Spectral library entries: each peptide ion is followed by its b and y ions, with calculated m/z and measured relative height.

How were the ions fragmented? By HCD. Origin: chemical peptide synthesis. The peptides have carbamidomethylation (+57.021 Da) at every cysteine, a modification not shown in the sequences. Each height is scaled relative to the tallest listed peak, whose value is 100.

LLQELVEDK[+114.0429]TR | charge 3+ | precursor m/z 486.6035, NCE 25
175.12   5 = y(1)
227.18   35 = b(2)
259.66   3 = y(3)^2
276.17   18 = y(2)
317.17   7 = y(4)^2
355.23   8 = b(3)
381.69   12 = y(5)^2
431.22   15 = y(6)^2
484.28   25 = b(4)
487.77   7 = y(7)^2
518.30   14 = y(3)
552.29   8 = y(8)^2
597.36   30 = b(5)
616.32   59 = y(9)^2
633.33   55 = y(4)
672.86   30 = y(10)^2
696.43   9 = b(6)
762.37   100 = y(5)
861.44   33 = y(6)
974.53   19 = y(7)
1103.57   10 = y(8)

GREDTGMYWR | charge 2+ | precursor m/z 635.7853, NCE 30
175.12   67 = y(1)
214.13   10 = b(2)
361.20   20 = y(2)
458.20   97 = b(4)
524.26   17 = y(3)
655.30   7 = y(4)
712.32   33 = y(5)
747.31   30 = b(7)
813.37   100 = y(6)
910.37   67 = b(8)
928.40   27 = y(7)
1057.44   50 = y(8)
1096.45   30 = b(9)

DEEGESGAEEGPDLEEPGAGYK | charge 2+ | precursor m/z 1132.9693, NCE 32
147.11   4 = y(1)
245.08   16 = b(2)
310.18   3 = y(2)
367.20   12 = y(3)
374.12   7 = b(3)
431.14   6 = b(4)
438.23   4 = y(4)
495.26   6 = y(5)
560.18   5 = b(5)
592.31   100 = y(6)
647.22   3 = b(6)
721.35   15 = y(7)
775.27   5 = b(8)
850.39   10 = y(8)
904.32   3 = b(9)
963.48   8 = y(9)
1033.36   1 = b(10)
1078.51   2 = y(10)
1175.56   13 = y(11)
1232.58   27 = y(12)
1361.62   10 = y(13)
1490.66   7 = y(14)
1561.70   3 = y(15)
1618.72   4 = y(16)
1705.76   4 = y(17)

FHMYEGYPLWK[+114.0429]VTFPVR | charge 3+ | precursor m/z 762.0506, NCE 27
175.12   10 = y(1)
285.13   55 = b(2)
371.24   33 = y(3)
416.18   24 = b(3)
464.69   6 = b(7)^2
480.78   15 = y(7)^2
513.21   11 = b(8)^2
518.31   31 = y(4)
573.82   47 = y(8)^2
579.24   6 = b(4)
619.36   90 = y(5)
678.89   62 = y(10)^2
708.28   8 = b(5)
718.42   97 = y(6)
760.42   4 = y(11)^2
765.30   13 = b(6)
783.86   17 = b(11)^2
833.40   9 = b(12)^2
853.46   7 = y(13)^2
928.37   100 = b(7)
934.99   12 = y(14)^2
957.46   6 = b(14)^2
960.56   60 = y(7)
1000.51   25 = y(15)^2
1025.42   4 = b(8)
1138.50   52 = b(9)
1146.64   41 = y(8)
1259.73   7 = y(9)
1324.58   20 = b(10)
1356.78   26 = y(10)

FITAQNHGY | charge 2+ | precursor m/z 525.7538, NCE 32
182.08   2 = y(1)
239.10   2 = y(2)
261.16   25 = b(2)
362.21   5 = b(3)
376.16   18 = y(3)
395.68   3 = y(7)^2
452.22   1 = y(8)^2
490.20   12 = y(4)
618.26   10 = y(5)
689.30   21 = y(6)
790.35   100 = y(7)
903.43   7 = y(8)

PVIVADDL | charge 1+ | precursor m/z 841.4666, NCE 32
197.13   95 = b(2)
247.13   6 = y(2)
310.21   100 = b(3)
362.16   3 = y(3)
409.28   27 = b(4)
433.19   4 = y(4)
480.32   9 = b(5)
532.26   7 = y(5)
595.34   6 = b(6)
710.37   7 = b(7)

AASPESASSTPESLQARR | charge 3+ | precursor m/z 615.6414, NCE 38
143.08   19 = b(2)
175.12   13 = y(1)
230.11   6 = b(3)
365.72   8 = y(6)^2
402.26   1 = y(3)
478.77   17 = y(8)^2
529.29   6 = y(9)^2
530.32   2 = y(4)
572.81   12 = y(10)^2
616.32   35 = y(11)^2
651.84   27 = y(12)^2
695.36   100 = y(13)^2
730.43   4 = y(6)
759.88   52 = y(14)^2
808.41   29 = y(15)^2
851.92   9 = y(16)^2
956.53   8 = y(8)

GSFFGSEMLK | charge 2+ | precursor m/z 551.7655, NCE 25
145.06   5 = b(2)
147.11   7 = y(1)
260.20   3 = y(2)
292.13   13 = b(3)
391.24   3 = y(3)
406.20   4 = y(7)^2
439.20   5 = b(4)
479.74   33 = y(8)^2
496.22   1 = b(5)
520.28   3 = y(4)
607.31   9 = y(5)
664.33   100 = y(6)
811.40   80 = y(7)
958.47   14 = y(8)

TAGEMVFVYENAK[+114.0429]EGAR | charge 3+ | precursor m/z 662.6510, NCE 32
173.09   45 = b(2)
175.12   10 = y(1)
230.11   16 = b(3)
246.16   3 = y(2)
303.18   21 = y(3)
337.68   3 = y(5)^2
359.16   13 = b(4)
373.20   3 = y(6)^2
430.22   3 = y(7)^2
432.22   26 = y(4)
490.20   6 = b(5)
494.74   2 = y(8)^2
576.28   14 = y(9)^2
589.27   8 = b(6)
625.81   4 = y(10)^2
674.36   27 = y(5)
699.34   7 = y(11)^2
736.33   6 = b(7)
745.40   26 = y(6)
748.88   2 = y(12)^2
814.40   2 = y(13)^2
835.40   4 = b(8)
842.39   9 = b(14)^2
859.44   56 = y(7)
988.48   53 = y(8)
998.47   2 = b(9)
1151.54   100 = y(9)
1250.61   38 = y(10)
1397.68   40 = y(11)
1496.75   4 = y(12)

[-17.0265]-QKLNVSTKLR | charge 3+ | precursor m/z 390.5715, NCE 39
175.12   80 = y(1)
208.65   2 = y(3)^2
234.13   3 = b(4)^2
240.13   55 = b(2)
259.18   6 = y(4)^2
288.20   66 = y(2)
302.69   10 = y(5)^2
352.23   5 = y(6)^2
353.22   46 = b(3)
409.25   3 = y(7)^2
416.30   56 = y(3)
465.79   1 = y(8)^2
467.26   37 = b(4)
517.35   69 = y(4)
566.33   6 = b(5)
604.38   100 = y(5)
703.45   18 = y(6)
817.49   12 = y(7)

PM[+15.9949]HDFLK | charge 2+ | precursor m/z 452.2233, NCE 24
147.11   77 = y(1)
245.10   49 = b(2)
260.20   21 = y(2)
322.63   4 = b(5)^2
330.18   6 = y(5)^2
379.17   4 = b(6)^2
382.15   9 = b(3)
403.70   23 = y(6)^2
407.27   49 = y(3)
497.18   43 = b(4)
522.29   30 = y(4)
644.25   47 = b(5)
659.35   100 = y(5)
757.33   55 = b(6)
806.39   38 = y(6)

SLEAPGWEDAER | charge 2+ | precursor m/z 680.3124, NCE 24
175.12   1 = y(1)
201.12   28 = b(2)
330.17   31 = b(3)
375.20   2 = y(3)
401.20   18 = b(4)
480.21   54 = y(8)^2
490.23   2 = y(4)
515.73   17 = y(9)^2
580.25   3 = y(10)^2
619.27   6 = y(5)
741.36   1 = b(7)
805.35   3 = y(6)
862.37   8 = y(7)
959.42   100 = y(8)
1030.46   18 = y(9)
1159.50   13 = y(10)

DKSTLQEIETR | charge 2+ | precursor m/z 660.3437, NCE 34
175.12   33 = y(1)
244.13   25 = b(2)
276.17   38 = y(2)
331.16   10 = b(3)
405.21   5 = y(3)
518.29   21 = y(4)
602.83   3 = y(10)^2
647.34   23 = y(5)
775.39   43 = y(6)
888.48   41 = y(7)
989.53   54 = y(8)
1076.56   100 = y(9)